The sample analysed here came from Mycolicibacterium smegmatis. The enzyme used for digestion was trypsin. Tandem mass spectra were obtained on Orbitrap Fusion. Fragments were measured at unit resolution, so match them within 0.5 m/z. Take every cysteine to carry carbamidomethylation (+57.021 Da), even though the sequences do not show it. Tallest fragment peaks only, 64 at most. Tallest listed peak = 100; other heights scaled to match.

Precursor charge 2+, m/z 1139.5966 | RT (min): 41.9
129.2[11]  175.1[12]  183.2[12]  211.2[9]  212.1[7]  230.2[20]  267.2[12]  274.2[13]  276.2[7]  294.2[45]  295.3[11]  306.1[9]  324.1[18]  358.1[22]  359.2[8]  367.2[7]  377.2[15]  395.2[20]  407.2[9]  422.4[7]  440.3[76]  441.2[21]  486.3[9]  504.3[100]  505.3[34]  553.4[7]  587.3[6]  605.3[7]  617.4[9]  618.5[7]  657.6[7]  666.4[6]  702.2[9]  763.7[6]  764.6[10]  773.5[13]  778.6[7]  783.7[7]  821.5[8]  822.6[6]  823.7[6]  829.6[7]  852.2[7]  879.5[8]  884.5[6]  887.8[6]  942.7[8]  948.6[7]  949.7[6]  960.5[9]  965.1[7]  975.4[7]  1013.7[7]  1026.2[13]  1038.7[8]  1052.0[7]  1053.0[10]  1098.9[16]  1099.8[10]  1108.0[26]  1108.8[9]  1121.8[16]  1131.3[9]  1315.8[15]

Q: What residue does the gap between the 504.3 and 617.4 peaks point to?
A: The spacing comes out at 113.1. That corresponds to leucine or isoleucine (L/I), residue mass 113.1.

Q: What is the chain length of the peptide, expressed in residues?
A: The peptide is 21 residues long.

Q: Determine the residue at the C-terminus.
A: Lysine, symbol K.

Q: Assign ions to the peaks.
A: y4 (504.3) | y2 (294.2) | y4 isotope (505.3) | b4 (395.2) | b3 (324.1) | b4-H2O (377.2) | y7 (773.5) | b2 (267.2) | y1-H2O (129.2) | y14-H2O++ (764.6) | b3-H2O (306.1) | y5 (617.4) | b9 (960.5) | y3 (407.2) | y4-H2O (486.3) | b6 (605.3) | a4 (367.2) | y2-H2O (276.2) | b8-H2O (829.6) | b12++ (666.4) | b6-H2O (587.3)

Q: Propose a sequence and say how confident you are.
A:
#1 EHGAPIKNIENQSSGVIPIM[Oxidation]K	99%

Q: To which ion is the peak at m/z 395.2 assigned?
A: Ion: b4. m/z: 395.2. Corresponds to the first 4 residues (EHGA), charge 1+.

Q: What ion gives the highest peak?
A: m/z 504.3 is labelled y4, which refers to the last 4 residues (PIMK), charge 1+.

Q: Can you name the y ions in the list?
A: y2, y3, y4, y5 and y7.

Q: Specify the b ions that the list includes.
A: b2, b3, b4, b6, b9 and b12.